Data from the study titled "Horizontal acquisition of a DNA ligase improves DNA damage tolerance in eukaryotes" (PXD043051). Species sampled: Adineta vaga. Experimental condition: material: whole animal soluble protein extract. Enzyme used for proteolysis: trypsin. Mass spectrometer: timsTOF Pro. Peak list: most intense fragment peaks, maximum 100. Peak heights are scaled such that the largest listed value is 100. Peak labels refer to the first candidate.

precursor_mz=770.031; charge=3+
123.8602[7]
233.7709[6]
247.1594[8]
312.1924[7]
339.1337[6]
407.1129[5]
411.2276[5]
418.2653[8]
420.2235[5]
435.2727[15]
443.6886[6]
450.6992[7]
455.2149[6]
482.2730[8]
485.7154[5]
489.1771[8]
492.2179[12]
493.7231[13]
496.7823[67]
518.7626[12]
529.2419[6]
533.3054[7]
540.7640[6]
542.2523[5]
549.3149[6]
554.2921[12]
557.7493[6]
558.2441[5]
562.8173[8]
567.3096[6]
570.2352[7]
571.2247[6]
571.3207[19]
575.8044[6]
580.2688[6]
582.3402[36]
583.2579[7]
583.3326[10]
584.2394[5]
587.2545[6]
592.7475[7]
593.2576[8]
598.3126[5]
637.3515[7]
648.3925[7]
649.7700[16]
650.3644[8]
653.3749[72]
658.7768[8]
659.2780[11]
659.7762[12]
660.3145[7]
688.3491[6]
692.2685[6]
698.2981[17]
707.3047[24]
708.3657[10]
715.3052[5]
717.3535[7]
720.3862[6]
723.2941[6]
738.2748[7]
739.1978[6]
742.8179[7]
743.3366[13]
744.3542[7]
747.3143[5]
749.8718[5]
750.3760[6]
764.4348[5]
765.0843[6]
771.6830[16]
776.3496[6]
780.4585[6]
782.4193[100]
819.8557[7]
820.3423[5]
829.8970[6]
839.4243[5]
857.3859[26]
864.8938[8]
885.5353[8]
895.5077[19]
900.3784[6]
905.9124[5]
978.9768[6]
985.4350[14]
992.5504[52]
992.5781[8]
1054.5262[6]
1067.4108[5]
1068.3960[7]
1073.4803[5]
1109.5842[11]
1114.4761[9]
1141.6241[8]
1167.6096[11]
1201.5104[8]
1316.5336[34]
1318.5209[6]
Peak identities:
  435.27 y3
  455.21 int. DPIE
  496.78 y8^2
  529.24 int. LDHY
  554.29 y9^2
  557.75 b9^2
  580.27 b5
  582.34 y4
  592.75 b10-17^2
  649.77 b11-18^2
  653.37 y5
  658.78 b11^2
  659.28 b11^2 M+1
  659.78 b11^2 M+2
  698.30 b12-18^2
  707.30 b12^2
  717.35 y12-18^2
  743.34 b6
  782.42 y6
  819.86 b14-17^2
  857.39 b7
  895.51 y7
  985.44 b8
  992.55 y8
  1114.48 b9
  1201.51 b10
  1316.53 b11
Candidates, best first: {"DVLDHYNQESDPIEAFLFR": "99%"}
Theoretical neutral mass: 2307.0808 Da
Bonds covered: 12 of 18
Observed mass: 2307.071 Da
Residues whose order the peaks leave open: D1-H5, L17-R19